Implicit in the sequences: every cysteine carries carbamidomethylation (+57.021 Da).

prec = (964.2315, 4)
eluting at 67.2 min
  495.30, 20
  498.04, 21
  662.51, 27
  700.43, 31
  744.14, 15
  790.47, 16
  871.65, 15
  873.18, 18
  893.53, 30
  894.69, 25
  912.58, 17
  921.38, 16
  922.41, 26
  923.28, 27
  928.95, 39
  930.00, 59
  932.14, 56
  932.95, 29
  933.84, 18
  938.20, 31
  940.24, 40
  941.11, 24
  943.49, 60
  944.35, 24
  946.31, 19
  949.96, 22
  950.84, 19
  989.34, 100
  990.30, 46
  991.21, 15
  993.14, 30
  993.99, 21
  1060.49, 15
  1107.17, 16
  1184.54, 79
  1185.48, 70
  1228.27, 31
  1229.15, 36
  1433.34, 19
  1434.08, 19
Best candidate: NQNLVGFKLPELSEAAEQDKGVSPELAPAAEEEESK, strong
Mods: none | Elemental formula: C166H265N43O62 | Theoretical neutral mass: 3852.8905 Da | Precursor error: +1.7 ppm | Matched intensity: 41% | Bond coverage: 6 of 35 | Observed mass: 3852.897 Da
Annotation: y9 = 989.34 | y9++ = 495.30 | y10 +A = 1060.49 | y13++ +PEL = 700.43 | y14++ +S = 744.14 | y18++ = 943.49 | b17++ = 921.38 | b22++ = 1184.54 | b22+++ = 790.47 | b23++ +S = 1228.27 | b26+++ +PEL = 932.14 | b27++ +A = 1433.34 | y9 isotope = 990.30

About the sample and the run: The sample was digested using trypsin. Fragment ions were generated by CID. Fragment m/z values are accurate only to about 0.5.